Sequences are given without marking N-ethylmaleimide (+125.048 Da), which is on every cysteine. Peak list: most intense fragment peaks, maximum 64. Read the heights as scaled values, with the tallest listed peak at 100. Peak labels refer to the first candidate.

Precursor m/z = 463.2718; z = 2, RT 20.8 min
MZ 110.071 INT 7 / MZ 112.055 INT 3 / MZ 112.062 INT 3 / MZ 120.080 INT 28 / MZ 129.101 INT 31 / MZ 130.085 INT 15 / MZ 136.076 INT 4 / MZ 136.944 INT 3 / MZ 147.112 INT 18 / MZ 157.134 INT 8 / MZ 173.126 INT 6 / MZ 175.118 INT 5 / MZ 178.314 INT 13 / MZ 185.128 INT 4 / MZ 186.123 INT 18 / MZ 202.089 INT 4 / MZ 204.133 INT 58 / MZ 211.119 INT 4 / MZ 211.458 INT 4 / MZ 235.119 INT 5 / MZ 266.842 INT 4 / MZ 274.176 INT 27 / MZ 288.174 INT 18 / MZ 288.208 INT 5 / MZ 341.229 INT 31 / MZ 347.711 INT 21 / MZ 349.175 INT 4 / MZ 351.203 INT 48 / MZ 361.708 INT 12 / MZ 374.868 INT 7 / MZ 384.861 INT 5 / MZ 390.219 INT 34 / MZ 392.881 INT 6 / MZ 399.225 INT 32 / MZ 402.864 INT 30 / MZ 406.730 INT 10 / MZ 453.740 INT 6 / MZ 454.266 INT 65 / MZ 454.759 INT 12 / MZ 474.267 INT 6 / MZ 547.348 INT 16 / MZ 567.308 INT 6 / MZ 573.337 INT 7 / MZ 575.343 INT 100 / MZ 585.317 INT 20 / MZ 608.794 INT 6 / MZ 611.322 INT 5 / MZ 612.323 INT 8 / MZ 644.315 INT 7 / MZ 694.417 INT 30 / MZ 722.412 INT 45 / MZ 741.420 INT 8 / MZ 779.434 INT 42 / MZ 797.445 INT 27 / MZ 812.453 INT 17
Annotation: y1 = 147.112 | y2 = 204.133 | y3 = 351.203 | y5 = 585.317 | y6 = 741.420 | y7 = 812.453 | y7++ = 406.730 | b2 = 185.128 | b3 = 341.229 | b5 = 575.343 | b5++ = 288.174 | b6 = 722.412 | b6++ = 361.708 | b7 = 779.434 | b7++ = 390.219 | y1-H2O = 129.101 | y1-NH3 = 130.085 | y2-H2O = 186.123 | a2 = 157.134 | a5 = 547.348 | a6 = 694.417 | p-H2O++ = 454.266 | p-NH3++ = 454.759 | int PH = 235.119 | immonium H = 110.071 | immonium F = 120.080
Leading candidate: LARPHFGK
Estimated confidence: secure, 99%
Modified residues: none | Chemical formula: C43H68N14O9 | Cleavages seen: 6 of 7 | Neutral mass: 924.529 Da

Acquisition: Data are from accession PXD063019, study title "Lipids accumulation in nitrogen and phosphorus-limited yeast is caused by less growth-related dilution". The study covers Yarrowia lipolytica and Rhodotorula toruloides. The sample: strain: IFO0880; material: cells; method: label-free data-dependent acquisition, Orbitrap Fusion Lumos. Proteolysis was carried out with trypsin. The technique used to fragment the peptides was HCD.